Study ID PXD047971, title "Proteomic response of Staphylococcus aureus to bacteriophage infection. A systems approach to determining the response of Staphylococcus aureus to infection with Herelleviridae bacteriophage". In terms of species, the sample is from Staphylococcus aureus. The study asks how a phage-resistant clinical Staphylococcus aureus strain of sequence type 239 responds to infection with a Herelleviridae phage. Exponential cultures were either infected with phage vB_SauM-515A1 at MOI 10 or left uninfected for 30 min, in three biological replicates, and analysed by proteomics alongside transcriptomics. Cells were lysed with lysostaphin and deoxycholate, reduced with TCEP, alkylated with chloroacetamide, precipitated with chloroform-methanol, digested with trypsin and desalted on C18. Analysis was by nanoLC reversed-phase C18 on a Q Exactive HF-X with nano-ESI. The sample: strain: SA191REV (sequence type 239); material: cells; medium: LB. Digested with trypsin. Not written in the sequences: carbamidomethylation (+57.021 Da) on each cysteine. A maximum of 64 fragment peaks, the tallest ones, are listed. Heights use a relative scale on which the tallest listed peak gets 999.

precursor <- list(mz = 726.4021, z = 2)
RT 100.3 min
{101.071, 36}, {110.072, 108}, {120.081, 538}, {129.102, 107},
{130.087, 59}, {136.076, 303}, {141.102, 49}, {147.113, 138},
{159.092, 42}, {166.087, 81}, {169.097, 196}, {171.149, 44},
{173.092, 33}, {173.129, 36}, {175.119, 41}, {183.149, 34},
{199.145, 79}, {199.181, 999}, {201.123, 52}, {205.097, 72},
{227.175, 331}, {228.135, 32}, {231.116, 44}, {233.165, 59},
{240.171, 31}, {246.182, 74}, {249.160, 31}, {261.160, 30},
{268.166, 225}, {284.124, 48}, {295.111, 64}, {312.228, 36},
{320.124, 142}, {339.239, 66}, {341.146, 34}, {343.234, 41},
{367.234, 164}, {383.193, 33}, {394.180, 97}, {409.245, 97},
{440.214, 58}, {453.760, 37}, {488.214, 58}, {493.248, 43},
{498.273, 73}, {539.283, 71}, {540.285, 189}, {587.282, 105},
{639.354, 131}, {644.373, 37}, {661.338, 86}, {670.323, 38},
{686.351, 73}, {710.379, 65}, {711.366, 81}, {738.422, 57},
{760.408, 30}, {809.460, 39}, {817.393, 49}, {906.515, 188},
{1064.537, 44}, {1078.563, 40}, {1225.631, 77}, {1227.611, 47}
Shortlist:
#1 IIFGDPAVVMYVK | very strong, 99%
Modified residues: none | Calculated mass: 1450.7894 Da | Precursor error: +0.2 ppm | Matched intensity: 77% | Bonds covered: 10 of 12 | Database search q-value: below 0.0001 | Residues the ladder does not order: G4-D5
Assigned peaks:
199.181 → a2
120.081 → immonium F
227.175 → b2
136.076 → immonium Y
268.166 → PAV internal
169.097 → PA internal
540.285 → y4
906.515 → y8
367.234 → PAVV internal
320.124 → FGD internal
147.113 → y1
639.354 → y5
129.102 → y1-H2O
394.180 → VMY internal
409.245 → y3
661.338 → PAVVMY internal
199.145 → VV internal
1225.631 → y11
246.182 → y2
498.273 → PAVVM internal
205.097 → FG internal
295.111 → MY internal
130.087 → y1-NH3
233.165 → IF-CO internal
738.422 → y6
141.102 → PA-CO internal
284.124 → DPA internal
231.116 → VM internal
171.149 → VV-CO internal
493.248 → VVMY internal
1078.563 → y10
809.460 → y7
453.760 → y8^2
341.146 → GDPA internal
383.193 → DPAV internal
261.160 → IF internal